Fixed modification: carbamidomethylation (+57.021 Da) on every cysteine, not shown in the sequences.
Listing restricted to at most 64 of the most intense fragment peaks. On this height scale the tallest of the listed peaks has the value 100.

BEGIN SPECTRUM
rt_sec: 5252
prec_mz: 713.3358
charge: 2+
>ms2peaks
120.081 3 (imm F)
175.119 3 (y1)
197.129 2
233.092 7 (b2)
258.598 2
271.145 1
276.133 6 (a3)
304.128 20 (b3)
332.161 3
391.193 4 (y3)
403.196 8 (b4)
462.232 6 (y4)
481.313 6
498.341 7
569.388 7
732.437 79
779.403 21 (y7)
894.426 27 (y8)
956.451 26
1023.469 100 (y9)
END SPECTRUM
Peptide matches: {"(fo)-FGAVEDAFVATDR": "85%"}
Elemental formula: C63H92N16O22; Monoisotopic mass: 1424.6572 Da; Explained intensity: 61%; Backbone bonds with an ion: 8 of 12; Protein match: RRM domain-containing protein (CHLRE_09g392350v5, A0A2K3DDE6); Location: 26-38; Organism: Chlamydomonas reinhardtii; Observed mass: 1424.657 Da; Order not fixed by the main ion series: F1-G2, A7-V9, T11-D12

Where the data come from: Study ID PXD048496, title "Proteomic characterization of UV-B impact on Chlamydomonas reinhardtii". Organism(s): Chlamydomonas reinhardtii. Sample conditions: material: cells, membrane-enriched pellet; treatment: UV-B; time: 16 h; medium: High Salt Medium. Peptides were generated by digestion with trypsin. Mass spectrometer used: Q Exactive HF.